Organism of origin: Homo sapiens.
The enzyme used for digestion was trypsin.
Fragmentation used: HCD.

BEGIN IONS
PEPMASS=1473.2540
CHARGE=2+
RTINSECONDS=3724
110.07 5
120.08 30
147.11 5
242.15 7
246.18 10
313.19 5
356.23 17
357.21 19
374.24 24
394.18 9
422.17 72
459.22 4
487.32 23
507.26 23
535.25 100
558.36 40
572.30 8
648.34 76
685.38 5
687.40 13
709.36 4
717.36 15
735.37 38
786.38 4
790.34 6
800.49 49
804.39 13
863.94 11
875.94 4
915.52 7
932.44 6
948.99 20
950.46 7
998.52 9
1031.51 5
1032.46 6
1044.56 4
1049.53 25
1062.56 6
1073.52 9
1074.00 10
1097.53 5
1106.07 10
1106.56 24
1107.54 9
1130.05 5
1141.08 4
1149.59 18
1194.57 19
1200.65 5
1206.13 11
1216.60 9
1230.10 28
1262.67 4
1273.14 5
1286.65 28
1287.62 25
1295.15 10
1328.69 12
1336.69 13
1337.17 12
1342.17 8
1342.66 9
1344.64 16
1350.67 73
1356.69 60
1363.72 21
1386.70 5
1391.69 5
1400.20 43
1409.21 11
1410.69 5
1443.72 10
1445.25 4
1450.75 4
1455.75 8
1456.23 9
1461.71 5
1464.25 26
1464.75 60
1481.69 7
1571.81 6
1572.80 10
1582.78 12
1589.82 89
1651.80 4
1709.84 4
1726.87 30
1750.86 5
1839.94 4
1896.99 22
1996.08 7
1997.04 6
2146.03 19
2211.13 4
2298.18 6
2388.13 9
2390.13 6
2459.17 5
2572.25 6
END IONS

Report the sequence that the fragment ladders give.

Neutral precursor mass: 2944.493 Da, from m/z 1473.2540 at charge 2+.

For the y series, read from the C-terminus and start from water plus a proton (19.018):
y1 147.11: +128.09 = K
y2 246.18: +99.07 = V
y3 374.24: +128.06 = Q
y4 487.32: +113.08 = L/I
y5 558.36: +71.04 = A
y6 687.40: +129.04 = E
y7 800.49: +113.09 = L/I
y8 915.52: +115.03 = D
y9 1044.56: +129.04 = E
y10 1200.65: +156.09 = R
y11 1363.72: +163.07 = Y
y13 1589.82: +226.10 = tentatively E + P, order unknown
y14 1726.87: +137.05 = H
y15 1839.94: +113.07 = L/I
y ion 2211.13: +371.19 = unidentified residues
y ion 2298.18: +87.05 = S
From the end of the y ladder to the whole peptide (MH+): 647.32 = unidentified residues

The b ions, taken from the N-terminus, build up from a proton (1.007):
b ion 422.17: +421.16 = unidentified residues
b ion 535.25: +113.08 = L/I
b ion 648.34: +113.09 = L/I
b ion 735.37: +87.03 = S
b ion 950.46: +215.09 = tentatively N + T, or Q + S, order unknown
b ion 1049.53: +99.07 = V
b ion 1106.56: +57.03 = G
b ion 1356.69: +250.13 = tentatively H + L/I, order unknown
b ion 1582.78: +226.09 = tentatively E + P, order unknown
b ion 2146.03: +563.25 = unidentified residues

From these steps alone: [421.16 Da]LLS[215.09 Da]VGLH[226.09 Da]YREDLEALQVK. L stands for leucine or isoleucine, which have the same mass.

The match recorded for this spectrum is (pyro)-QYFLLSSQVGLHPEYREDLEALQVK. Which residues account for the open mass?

421.16 Da is (pyro)-QYF, whose residues add up to 421.164.
215.09 Da is SQ, whose residues add up to 215.091.
226.09 Da is PE, whose residues add up to 226.095.
The peptide's calculated mass is 2944.497 Da.

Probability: 99%
Matched peaks: 110.07 (imm H) | 120.08 (imm F) | 147.11 (y1) | 242.15 (int(LQ)) | 246.18 (y2) | 313.19 (int(ALQ)) | 356.23 (y3-18) | 357.21 (y3-17) | 374.24 (y3) | 394.18 (a3) | 422.17 (b3) | 487.32 (y4) | 507.26 (a4) | 535.25 (b4) | 558.36 (y5) | 648.34 (b5) | 687.40 (y6) | 717.36 (b6-18) | 735.37 (b6) | 790.34 (int(PEYRED)) | 800.49 (y7) | 804.39 (b7-18) | 863.94 (y14^2+) | 915.52 (y8) | 932.44 (b8-18) | 948.99 (y16^2+) | 950.46 (b8) | 998.52 (y17^2+) | 1031.51 (b9-18) | 1044.56 (y9) | 1049.53 (b9) | 1062.56 (y18^2+) | 1073.52 (b18^2+) | 1106.07 (y19^2+) | 1106.56 (b10) | 1130.05 (b19^2+) | 1141.08 (y20-17^2+) | 1149.59 (y20^2+) | 1194.57 (b20^2+) | 1200.65 (y10) | 1206.13 (y21^2+) | 1230.10 (b21^2+) | 1262.67 (y22^2+) | 1286.65 (b22^2+) | 1328.69 (a12) | 1342.17 (b23-17^2+) | 1350.67 (b23^2+) | 1356.69 (b12) | 1363.72 (y11) | 1391.69 (b24-17^2+) | 1400.20 (b24^2+) | 1409.21 (y24-17^2+) | 1464.25 (parent-18^2+) | 1464.75 (parent-17^2+) | 1571.81 (y13-18) | 1572.80 (y13-17) | 1582.78 (b14) | 1589.82 (y13) | 1709.84 (y14-17) | 1726.87 (y14) | 1839.94 (y15) | 1896.99 (y16) | 2146.03 (b18) | 2211.13 (y19) | 2298.18 (y20) | 2388.13 (b20) | 2459.17 (b21) | 2572.25 (b22)